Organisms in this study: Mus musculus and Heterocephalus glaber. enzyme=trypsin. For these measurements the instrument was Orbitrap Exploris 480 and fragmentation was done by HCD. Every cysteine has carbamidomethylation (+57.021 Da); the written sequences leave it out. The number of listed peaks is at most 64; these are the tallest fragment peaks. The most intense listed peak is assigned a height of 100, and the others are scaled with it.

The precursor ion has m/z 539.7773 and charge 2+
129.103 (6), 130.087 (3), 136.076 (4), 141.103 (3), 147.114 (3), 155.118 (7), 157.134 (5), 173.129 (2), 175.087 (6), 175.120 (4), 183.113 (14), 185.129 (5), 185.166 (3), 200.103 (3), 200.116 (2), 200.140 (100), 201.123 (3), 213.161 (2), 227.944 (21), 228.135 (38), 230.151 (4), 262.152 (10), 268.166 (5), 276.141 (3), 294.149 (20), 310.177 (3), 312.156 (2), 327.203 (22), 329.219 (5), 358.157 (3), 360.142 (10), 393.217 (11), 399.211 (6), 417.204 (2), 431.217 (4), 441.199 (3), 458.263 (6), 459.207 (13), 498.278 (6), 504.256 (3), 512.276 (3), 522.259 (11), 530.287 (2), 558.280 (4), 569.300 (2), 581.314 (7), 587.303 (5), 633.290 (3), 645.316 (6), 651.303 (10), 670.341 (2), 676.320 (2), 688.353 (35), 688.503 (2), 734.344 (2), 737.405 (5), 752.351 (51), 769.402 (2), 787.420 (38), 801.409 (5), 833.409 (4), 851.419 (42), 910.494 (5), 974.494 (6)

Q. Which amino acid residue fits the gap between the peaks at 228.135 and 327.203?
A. Taking the difference yields 99.068, in agreement with valine (V), residue mass 99.068.

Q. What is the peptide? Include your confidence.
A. NLVTEEVM[Oxidation]K - 99%

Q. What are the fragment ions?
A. [(147.114, "y1"), (294.149, "y2"), (393.217, "y3"), (522.259, "y4"), (651.303, "y5"), (752.351, "y6"), (851.419, "y7"), (228.135, "b2"), (327.203, "b3"), (129.103, "y1-H2O"), (130.087, "y1-NH3"), (230.151, "y2-CH4SO"), (329.219, "y3-CH4SO"), (458.263, "y4-CH4SO"), (587.303, "y5-CH4SO"), (633.290, "y5-H2O"), (688.353, "y6-CH4SO"), (734.344, "y6-H2O"), (787.420, "y7-CH4SO"), (833.409, "y7-H2O"), (417.204, "y7-H2O²⁺"), (310.177, "b3-NH3"), (200.140, "a2"), (173.129, "VT-CO internal"), (183.113, "VT-H2O internal"), (185.166, "LV-CO internal"), (201.123, "VT internal"), (213.161, "LV internal"), (360.142, "TEE internal"), (459.207, "VTEE internal")]

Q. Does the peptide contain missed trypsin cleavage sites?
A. No, none.

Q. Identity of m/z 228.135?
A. m/z 228.135 = b2; the first 2 residues (NL), charge 1+.